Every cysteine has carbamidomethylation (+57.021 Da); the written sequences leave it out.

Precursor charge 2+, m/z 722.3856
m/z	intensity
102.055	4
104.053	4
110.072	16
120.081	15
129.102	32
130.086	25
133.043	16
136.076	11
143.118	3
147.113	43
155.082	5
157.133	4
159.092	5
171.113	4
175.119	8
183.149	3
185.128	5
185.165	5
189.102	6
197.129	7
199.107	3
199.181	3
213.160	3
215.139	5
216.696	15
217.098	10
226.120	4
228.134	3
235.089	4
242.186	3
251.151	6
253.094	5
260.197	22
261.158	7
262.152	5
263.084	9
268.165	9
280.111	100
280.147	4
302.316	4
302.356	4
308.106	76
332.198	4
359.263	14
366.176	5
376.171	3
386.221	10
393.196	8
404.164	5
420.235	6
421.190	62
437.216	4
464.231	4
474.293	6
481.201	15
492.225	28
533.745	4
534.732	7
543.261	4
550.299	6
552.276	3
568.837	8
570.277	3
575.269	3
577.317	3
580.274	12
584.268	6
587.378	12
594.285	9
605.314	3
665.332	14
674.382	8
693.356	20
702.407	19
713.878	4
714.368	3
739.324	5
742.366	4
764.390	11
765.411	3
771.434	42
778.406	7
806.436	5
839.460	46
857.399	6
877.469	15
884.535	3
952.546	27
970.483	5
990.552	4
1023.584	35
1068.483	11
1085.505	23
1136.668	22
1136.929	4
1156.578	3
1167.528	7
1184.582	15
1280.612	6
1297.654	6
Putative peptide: CFLAIHDLDVLK
Probability: 0.99
Elemental formula: C66H106N16O18S
Calculated monoisotopic mass: 1442.7592 Da
Precursor mass error: -1.7 ppm
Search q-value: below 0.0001
Measured neutral mass: 1442.757 Da
Order not fixed by the main ion series: C1-F2
Peak identities:
147.113 → y1 +K
260.197 → y2 +L
359.263 → y3 +V
474.293 → y4 +D
587.378 → y5 +L
702.407 → y6 +D
839.460 → y7 +H
420.235 → y7²⁺
952.546 → y8 +I
1023.584 → y9 +A
1136.668 → y10 +L
568.837 → y10²⁺
308.106 → b2 +CF
421.190 → b3 +L
492.225 → b4 +A
605.314 → b5 +I
742.366 → b6 +H
857.399 → b7 +D
970.483 → b8 +L
1085.505 → b9 +D
543.261 → b9²⁺
1184.582 → b10 +V
1297.654 → b11 +L
129.102 → y1-H2O
130.086 → y1-NH3
242.186 → y2-H2O
133.043 → a1
280.111 → a2
393.196 → a3
464.231 → a4
577.317 → a5
1156.578 → a10
713.878 → precursor-NH3²⁺
157.133 → int. LA-CO
185.128 → int. LA
185.165 → int. VL-CO
213.160 → int. VL
251.151 → int. IH
253.094 → int. HD
261.158 → int. FL
332.198 → int. FLA
366.176 → int. IHD
437.216 → int. AIHD
481.201 → int. HDLD
110.072 → imm(H)
120.081 → imm(F)

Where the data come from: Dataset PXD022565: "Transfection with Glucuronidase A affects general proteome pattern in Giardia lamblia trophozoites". Taxonomy: Giardia duodenalis assemblage B. Sample conditions: strain: WBC6; material: trophozoites; genotype: wild type (untransfected); medium: modified TYI-S-33. Peptides were generated by digestion with trypsin. Run on Q Exactive HF, fragmented with HCD.